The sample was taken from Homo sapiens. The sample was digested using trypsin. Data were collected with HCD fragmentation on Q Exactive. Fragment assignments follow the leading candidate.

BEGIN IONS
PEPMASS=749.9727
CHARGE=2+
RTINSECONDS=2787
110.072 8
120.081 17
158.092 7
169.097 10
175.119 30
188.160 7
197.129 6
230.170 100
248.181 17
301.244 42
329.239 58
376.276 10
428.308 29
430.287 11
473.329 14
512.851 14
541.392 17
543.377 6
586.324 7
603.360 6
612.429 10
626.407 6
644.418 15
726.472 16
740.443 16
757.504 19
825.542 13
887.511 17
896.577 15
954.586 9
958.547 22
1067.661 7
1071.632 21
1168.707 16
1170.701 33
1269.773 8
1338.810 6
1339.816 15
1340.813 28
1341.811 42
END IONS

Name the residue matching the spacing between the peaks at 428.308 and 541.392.
Subtraction gives 113.084, which matches the residue mass of leucine or isoleucine (L/I) (113.084).

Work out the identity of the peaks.
175.119 = y1 +R; 603.360 = y5; 887.511 = y9; 958.547 = y10 +A; 1071.632 = y11 +L; 1170.701 = y12 +V; 329.239 = b1 +(tmt)-V; 428.308 = b2 +V; 541.392 = b3 +L; 612.429 = b4 +A; 726.472 = b6 +GG; 825.542 = b7 +V; 896.577 = b8 +A; 158.092 = y1-NH3; 301.244 = a1; 169.097 = int(AP); 120.081 = Imm-F; 230.170 = tag ion

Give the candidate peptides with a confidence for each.
(tmt)-VVLAGGVAPALFR
Reliability: 99%
Alternative assignments: -